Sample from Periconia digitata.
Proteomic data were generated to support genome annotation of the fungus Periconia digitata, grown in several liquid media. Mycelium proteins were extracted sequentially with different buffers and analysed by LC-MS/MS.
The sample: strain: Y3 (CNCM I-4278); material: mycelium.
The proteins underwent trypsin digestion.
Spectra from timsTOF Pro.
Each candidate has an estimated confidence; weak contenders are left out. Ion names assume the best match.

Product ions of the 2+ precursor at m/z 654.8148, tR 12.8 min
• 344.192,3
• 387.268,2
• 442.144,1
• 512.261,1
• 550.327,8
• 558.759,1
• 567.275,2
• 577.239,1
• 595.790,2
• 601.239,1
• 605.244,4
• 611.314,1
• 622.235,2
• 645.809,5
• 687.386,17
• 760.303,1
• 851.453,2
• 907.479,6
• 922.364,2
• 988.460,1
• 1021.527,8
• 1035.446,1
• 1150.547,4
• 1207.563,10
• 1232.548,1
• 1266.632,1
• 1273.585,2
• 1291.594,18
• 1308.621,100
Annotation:
ion	m/z
y5++	344.19
y3	387.27
b5-NH3	442.14
y4	550.33
b10-H2O++	558.76
y9-NH3++	567.28
y10-NH3++	595.79
b6	622.24
precursor-H2O++	645.81
y5	687.39
y7	907.48
b8	922.36
y8	1021.53
b9	1035.45
y9	1150.55
y10	1207.56
precursor	1308.62
Best match: TGENGYHYIVR (0.99)
Mods: none | Monoisotopic mass: 1307.6258 Da | Mass error: -8.2 ppm | Matched intensity: 83% | Source protein: tRNA-binding domain-containing protein (PDIGIT_LOCUS1919, A0A9W4XHN4) | Location: 189-199 | Organism: Periconia digitata | Precursor neutral mass: 1307.615 Da